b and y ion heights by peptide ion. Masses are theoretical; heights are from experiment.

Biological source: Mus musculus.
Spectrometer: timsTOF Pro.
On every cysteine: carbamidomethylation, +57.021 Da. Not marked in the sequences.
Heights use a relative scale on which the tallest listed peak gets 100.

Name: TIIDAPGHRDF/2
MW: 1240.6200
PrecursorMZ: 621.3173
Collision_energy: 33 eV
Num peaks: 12
328.223 9 b3+
437.214 21 y3+
443.250 26 b4+
514.287 24 b5+
574.273 6 y4+
611.340 8 b6+
631.295 20 y5+
728.347 100 y6+
799.385 49 y7+
805.420 13 b8+
914.411 48 y8+
1027.496 36 y9+

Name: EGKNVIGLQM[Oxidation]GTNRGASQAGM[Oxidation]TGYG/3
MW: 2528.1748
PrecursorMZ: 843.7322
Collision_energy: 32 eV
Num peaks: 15
397.172 60 y4+
543.784 100 b10++
641.362 39 b6+
672.266 97 y7+
722.318 59 y15++
757.891 65 b14++
800.324 9 y8+
811.467 61 b8+
859.865 47 y17++
887.356 45 y9+
929.465 65 b18++
939.526 39 b9+
944.917 52 y19++
1015.415 72 y11+
1067.012 47 b21++

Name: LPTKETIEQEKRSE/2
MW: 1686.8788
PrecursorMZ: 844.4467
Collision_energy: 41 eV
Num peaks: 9
391.194 95 y3+
519.289 34 y4+
569.329 44 b5+
670.377 35 b6+
776.390 100 y6+
783.461 92 b7+
905.432 87 y7+
912.504 69 b8+
1018.516 97 y8+

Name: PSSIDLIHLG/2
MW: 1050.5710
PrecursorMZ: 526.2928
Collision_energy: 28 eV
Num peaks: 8
326.182 65 y3+
385.208 67 b4+
439.266 63 y4+
500.235 49 b5+
552.350 74 y5+
613.319 100 b6+
667.377 73 y6+
726.403 69 b7+

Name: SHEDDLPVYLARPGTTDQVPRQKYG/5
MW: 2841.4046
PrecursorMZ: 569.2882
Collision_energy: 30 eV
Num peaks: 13
354.141 26 b3+
469.168 28 b4+
584.195 100 b5+
651.357 14 y5+
697.279 92 b6+
748.410 55 y6+
837.440 35 y15++
847.478 63 y7+
893.400 39 b8+
893.982 43 y16++
975.513 32 y17++
975.537 48 y8+
1025.047 51 y18++

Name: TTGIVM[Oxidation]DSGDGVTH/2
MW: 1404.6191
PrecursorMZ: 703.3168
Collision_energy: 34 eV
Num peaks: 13
373.208 57 b4+
413.214 66 y4+
472.277 70 b5+
528.241 41 y5+
585.263 49 y6+
619.312 54 b6+
672.295 100 y7+
734.339 62 b7+
787.322 22 y8+
821.371 23 b8+
934.357 79 y9+
993.419 56 b10+
1033.426 81 y10+

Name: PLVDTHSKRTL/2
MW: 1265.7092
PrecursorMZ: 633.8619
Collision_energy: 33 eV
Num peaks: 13
310.213 51 b3+
389.251 56 y3+
425.239 72 b4+
517.346 21 y4+
526.287 73 b5+
604.378 92 y5+
663.346 50 b6+
741.437 100 y6+
750.378 32 b7+
842.484 32 y7+
878.473 20 b8+
957.511 90 y8+
1056.580 47 y9+

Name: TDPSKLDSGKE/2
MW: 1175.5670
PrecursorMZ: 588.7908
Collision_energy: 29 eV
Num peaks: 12
420.209 48 y4+
529.262 93 b5+
535.236 53 y5+
642.346 55 b6+
648.320 60 y6+
757.373 74 b7+
776.415 83 y7+
844.405 100 b8+
863.447 66 y8+
901.426 26 b9+
960.500 66 y9+
1029.521 11 b10+

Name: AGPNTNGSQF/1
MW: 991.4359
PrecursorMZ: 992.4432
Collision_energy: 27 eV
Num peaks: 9
441.209 58 b5+
552.241 83 y5+
555.252 100 b6+
612.274 74 b7+
653.289 63 y6+
699.306 37 b8+
827.364 95 b9+
864.385 74 y8+
921.406 58 y9+

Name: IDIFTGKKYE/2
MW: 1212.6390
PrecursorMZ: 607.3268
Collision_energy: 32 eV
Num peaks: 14
311.124 33 y2+
342.202 79 b3+
439.219 52 y3+
489.271 30 b4+
567.314 20 y4+
590.318 36 b5+
624.335 33 y5+
725.383 100 y6+
775.435 24 b7+
872.451 53 y7+
903.530 22 b8+
985.535 29 y8+
1066.593 12 b9+
1100.562 21 y9+

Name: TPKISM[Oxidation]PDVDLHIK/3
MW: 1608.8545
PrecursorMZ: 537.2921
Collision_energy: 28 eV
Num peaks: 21
327.203 29 b3+
337.681 89 b6++
362.721 53 y6++
397.256 36 y3+
440.287 86 b4+
443.721 37 b8++
468.761 51 y8++
510.340 83 y4+
527.319 45 b5+
550.768 39 b10++
625.367 97 y5+
642.337 41 y11++
674.354 76 b6+
675.840 74 b12++
706.384 36 y12++
724.435 100 y6+
754.911 49 y13++
839.462 49 y7+
886.434 22 b8+
936.515 78 y8+
1100.529 23 b10+